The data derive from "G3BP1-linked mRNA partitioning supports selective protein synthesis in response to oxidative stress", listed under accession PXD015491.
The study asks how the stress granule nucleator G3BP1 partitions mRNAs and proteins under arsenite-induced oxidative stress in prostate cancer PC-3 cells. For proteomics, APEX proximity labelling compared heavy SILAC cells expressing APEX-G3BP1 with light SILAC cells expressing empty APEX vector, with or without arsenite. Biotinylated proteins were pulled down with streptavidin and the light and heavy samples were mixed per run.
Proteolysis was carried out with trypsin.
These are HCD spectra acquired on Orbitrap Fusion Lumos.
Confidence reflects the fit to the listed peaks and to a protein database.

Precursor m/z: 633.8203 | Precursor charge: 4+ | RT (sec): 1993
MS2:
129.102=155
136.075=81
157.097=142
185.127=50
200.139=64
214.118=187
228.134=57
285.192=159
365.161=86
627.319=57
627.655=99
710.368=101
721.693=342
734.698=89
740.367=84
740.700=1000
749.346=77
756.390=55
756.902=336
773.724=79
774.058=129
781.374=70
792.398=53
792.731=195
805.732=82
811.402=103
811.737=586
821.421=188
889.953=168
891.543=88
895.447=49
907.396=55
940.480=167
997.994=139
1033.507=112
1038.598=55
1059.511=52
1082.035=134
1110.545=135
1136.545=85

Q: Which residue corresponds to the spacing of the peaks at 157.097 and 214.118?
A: Observed difference: 57.021. Matching residue: glycine (G). Residue mass: 57.021.

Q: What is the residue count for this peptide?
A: Peptide length = 24 residues.

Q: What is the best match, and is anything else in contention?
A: VGGVGPADTHEPLR(+10.01)PEAEPGELER(+10.01) [confident]

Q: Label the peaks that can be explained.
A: 129.102 a2, 157.097 b2, 185.127 y1, 214.118 b3, 627.319 y16+++, 627.655 y16+++ iso1, 710.368 y6, 721.693 y19+++, 740.367 b22+++, 740.700 y20+++, 756.902 y13++, 773.724 y21+++, 774.058 y21+++ iso1, 792.731 y22+++, 811.737 y23+++, 821.421 y14++, 889.953 y15++, 940.480 y16++, 997.994 y17++, 1033.507 y18++, 1082.035 y19++, 1110.545 y20++, 1136.545 y10

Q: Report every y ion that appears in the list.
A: y1, y6, y10, y13, y14, y15, y16, y17, y18, y19, y20, y21, y22 and y23.

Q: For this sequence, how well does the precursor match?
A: Calculation gives m/z 633.8203, hence an error of +0.1 ppm.

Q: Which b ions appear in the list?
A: b2, b3 and b22.